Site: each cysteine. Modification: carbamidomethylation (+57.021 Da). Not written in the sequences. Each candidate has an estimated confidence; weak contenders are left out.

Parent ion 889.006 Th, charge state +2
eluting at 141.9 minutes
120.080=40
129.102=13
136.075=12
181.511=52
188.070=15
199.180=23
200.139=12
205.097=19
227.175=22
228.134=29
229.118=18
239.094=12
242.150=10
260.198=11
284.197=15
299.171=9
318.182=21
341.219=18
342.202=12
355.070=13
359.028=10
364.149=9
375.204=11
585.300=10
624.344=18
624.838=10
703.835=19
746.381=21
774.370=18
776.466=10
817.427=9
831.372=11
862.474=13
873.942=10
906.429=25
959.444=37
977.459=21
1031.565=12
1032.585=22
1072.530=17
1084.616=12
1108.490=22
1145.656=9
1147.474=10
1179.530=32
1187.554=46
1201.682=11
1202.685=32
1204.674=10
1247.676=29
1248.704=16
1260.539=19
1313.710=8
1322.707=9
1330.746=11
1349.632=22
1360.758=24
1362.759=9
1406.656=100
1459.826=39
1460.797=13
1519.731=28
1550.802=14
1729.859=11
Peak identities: 136.08 [Y immonium], 205.10 [y1], 229.12 [b2], 318.18 [y2], 342.20 [b3], 624.34 [b11²⁺], 776.47 [b7], 1084.62 [b10], 1247.68 [b11], 1360.76 [b12], 1459.83 [b13]
Candidate peptides:
  DLLLAIHPPNYIVLW 99%
Modified residues: none; Elemental formula: C88H133N19O20; Theoretical neutral mass: 1775.9974 Da; Intensity explained: 18%; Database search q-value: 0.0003; Protein: WD repeat-containing protein 11 (WDR11, Q9BZH6); Location: 130-144; Taxon: Homo sapiens; Observed mass: 1775.997 Da; Cleavage: one end was not made by the enzyme; Order not fixed by the main ion series: D1-L2, L4-H7, P8-N10

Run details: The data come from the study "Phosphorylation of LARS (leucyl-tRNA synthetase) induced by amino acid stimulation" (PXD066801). This one is from Homo sapiens. The proteins had been digested by trypsin. Note that the instrument was Orbitrap Eclipse.